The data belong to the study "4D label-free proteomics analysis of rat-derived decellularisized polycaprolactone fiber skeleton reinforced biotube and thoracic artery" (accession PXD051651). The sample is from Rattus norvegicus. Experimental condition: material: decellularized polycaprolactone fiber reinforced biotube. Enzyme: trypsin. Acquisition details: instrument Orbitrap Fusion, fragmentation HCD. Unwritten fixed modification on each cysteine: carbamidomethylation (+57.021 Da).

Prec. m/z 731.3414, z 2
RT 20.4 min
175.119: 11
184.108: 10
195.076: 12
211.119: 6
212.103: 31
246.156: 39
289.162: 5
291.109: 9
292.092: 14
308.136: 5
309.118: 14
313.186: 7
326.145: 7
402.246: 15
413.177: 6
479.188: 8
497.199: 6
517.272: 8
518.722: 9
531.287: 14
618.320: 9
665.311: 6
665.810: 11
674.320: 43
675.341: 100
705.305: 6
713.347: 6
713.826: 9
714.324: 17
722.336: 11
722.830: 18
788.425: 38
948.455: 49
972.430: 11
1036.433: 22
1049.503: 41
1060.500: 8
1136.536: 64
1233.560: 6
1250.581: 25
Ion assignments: 175.12 y(1) +R | 289.16 y(2) +N | 402.25 y(3) +L | 517.27 y(4) +D | 618.32 y(5) +T | 675.34 y(6) +G | 788.43 y(7) +I | 948.46 y(8) +C | 1049.50 y(9) +T | 1136.54 y(10) +S | 1250.58 y(11) +N | 674.32 y(12)++ +P | 212.10 b(2) +NP | 326.15 b(3) +N | 413.18 b(4) +S | 1233.56 y(11)-NH3 | 665.31 y(12)-H2O++ | 665.81 y(12)-NH3++ | 195.08 b(2)-NH3 | 308.14 b(3)-H2O | 309.12 b(3)-NH3 | 497.20 b(5)-NH3 | 184.11 a(2) | 722.34 precursor-H2O++ | 722.83 precursor-NH3++
Hits:
* NPNSTCIGTDLNR [99%]
Mods: only the fixed ones; Calculated monoisotopic mass: 1460.6678 Da; Backbone bonds with an ion: 12 of 12; From protein: Mast cell carboxypeptidase A (Cpa3, P21961); Protein's organism: Rattus norvegicus; Neutral mass: 1460.668 Da